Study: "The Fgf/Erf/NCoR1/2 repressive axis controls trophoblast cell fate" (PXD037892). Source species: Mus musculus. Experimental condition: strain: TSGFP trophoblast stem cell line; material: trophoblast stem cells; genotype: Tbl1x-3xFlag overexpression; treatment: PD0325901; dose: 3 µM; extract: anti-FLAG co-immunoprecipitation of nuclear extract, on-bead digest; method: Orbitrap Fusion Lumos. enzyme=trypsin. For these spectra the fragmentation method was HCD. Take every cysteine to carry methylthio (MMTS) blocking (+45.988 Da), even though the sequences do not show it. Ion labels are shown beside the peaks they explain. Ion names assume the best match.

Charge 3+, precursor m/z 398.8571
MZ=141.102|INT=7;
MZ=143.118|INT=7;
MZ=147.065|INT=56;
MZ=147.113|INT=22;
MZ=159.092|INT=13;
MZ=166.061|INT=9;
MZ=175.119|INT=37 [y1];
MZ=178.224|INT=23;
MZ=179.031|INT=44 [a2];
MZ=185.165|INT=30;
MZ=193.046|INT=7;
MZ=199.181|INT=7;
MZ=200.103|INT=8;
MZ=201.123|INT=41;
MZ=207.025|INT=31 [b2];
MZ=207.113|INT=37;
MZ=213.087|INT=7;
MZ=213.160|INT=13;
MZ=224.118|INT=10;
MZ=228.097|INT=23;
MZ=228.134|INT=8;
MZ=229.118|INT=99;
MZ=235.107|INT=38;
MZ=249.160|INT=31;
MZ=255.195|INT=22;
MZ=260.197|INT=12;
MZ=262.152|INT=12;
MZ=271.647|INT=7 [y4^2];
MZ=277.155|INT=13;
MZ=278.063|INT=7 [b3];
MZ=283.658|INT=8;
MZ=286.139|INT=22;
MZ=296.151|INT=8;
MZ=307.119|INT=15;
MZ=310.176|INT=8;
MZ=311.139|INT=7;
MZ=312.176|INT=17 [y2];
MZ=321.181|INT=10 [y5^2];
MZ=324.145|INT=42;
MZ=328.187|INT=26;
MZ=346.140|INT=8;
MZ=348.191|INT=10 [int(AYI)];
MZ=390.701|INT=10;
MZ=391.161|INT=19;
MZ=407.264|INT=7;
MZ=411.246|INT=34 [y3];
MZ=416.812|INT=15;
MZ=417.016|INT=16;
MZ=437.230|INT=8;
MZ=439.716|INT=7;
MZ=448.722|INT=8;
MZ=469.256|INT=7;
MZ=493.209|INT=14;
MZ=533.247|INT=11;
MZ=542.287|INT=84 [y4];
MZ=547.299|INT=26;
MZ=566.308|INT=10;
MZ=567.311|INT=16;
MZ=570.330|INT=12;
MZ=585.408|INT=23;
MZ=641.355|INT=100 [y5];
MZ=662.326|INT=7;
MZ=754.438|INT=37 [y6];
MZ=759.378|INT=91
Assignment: GCAYIVMVHR
P(correct): 99%
Could also be: -
Modifications: only the fixed ones | Formula: C51H83N15O12S3 | Mass error: -1.1 ppm | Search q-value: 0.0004 | Source protein: SR-related and CTD-associated factor 4 (Scaf4, Q7TSH6) | Residues: 605-614 | Taxon: Mus musculus | Residues whose order the peaks leave open: G1-C2
Probable second peptide in the scan: IWHPDWVSR (3+, m/z 399.20): y2 262.152, b3 437.230, y4 547.299, y5 662.326, y6 759.378